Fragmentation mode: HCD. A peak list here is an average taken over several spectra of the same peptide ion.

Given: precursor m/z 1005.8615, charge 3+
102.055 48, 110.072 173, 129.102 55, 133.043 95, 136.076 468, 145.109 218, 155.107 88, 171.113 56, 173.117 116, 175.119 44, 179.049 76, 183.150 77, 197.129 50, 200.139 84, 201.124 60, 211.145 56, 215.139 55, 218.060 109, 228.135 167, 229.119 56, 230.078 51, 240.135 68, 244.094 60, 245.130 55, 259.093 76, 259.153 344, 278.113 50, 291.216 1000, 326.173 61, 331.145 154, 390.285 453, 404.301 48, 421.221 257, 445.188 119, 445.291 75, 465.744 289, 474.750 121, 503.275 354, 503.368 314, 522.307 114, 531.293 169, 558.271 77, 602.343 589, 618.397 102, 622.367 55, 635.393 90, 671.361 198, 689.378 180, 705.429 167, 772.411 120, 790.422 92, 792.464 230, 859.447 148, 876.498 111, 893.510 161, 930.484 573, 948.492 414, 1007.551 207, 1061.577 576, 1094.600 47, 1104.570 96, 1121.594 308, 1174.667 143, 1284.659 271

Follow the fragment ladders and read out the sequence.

The precursor at m/z 1005.8615 with charge 3+ has a neutral mass of 3014.563 Da.

The y series is read from the C-terminus and starts from water plus a proton (19.018):
y1 291.216: +272.198 = K(+144.10)
y2 390.285: +99.069 = V
y3 503.368: +113.083 = L/I
y4 618.397: +115.029 = D
y5 705.429: +87.032 = S
y6 792.464: +87.035 = S
y7 893.510: +101.046 = T
y8 1007.551: +114.041 = N
y9 1121.594: +114.043 = N
y10 1284.659: +163.065 = Y
From: last y ion; to: whole peptide (MH+); difference: 1730.91 = a gap, not read here

b ladder, starting at 1.007 for a proton, read from the N-terminus:
b1 259.153: +258.146 = N with the terminal +144.10
b3 503.275: +244.122 = a gap (could be F + P, or L/I + M, in either order)
b4 602.343: +99.068 = V
b5 689.378: +87.035 = S
b6 790.422: +101.044 = T
b8 948.492: +158.070 = a gap (could be A + S, or G + T, in either order)
b9 1061.577: +113.085 = L/I
b10 1174.667: +113.090 = L/I

Joining the ladders at b 1174.667 and y 1284.659: 557.25 = a gap, not read here

These steps get as far as (itraq4)-N[244.122 Da]VST[158.070 Da]LL[557.25 Da]YNNTSSDLVK(itraq4), leaving the gaps open. Any L could be I.

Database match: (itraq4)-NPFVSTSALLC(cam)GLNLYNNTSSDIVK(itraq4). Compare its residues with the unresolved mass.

244.122 = PF (calculated 244.121)
158.070 = SA (calculated 158.069)
557.25 = C(cam)GLNL (calculated 557.263)
Total: 3014.563 Da calculated, 3014.563 Da from the precursor.

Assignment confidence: 99%
What each peak is: y1 291.216, b4 602.343, b9 1061.577, b8-H2O 930.484, imm Y 136.076, y2 390.285, b8 948.492, b3 503.275, b1 259.153, y3 503.368, y9 1121.594, y10 1284.659, y6 792.464, cleaved tag 145.109, y8 1007.551, b5-H2O 671.361, b5 689.378, y5 705.429, int(LN) 228.135, y7 893.510, int(LC(cam)G) 331.145, b7-H2O 859.447, b10 1174.667, b6-H2O 772.411, int(C(cam)GLN) 445.188, int(C(cam)G) 218.060, y4 618.397, y9-NH3 1104.570, imm C(cam) 133.043, b6 790.422, int(LN-CO) 200.139, int(DI-CO) 201.124, int(GL) 171.113, int(DI) 229.119, int(PF) 245.130, int(YN) 278.113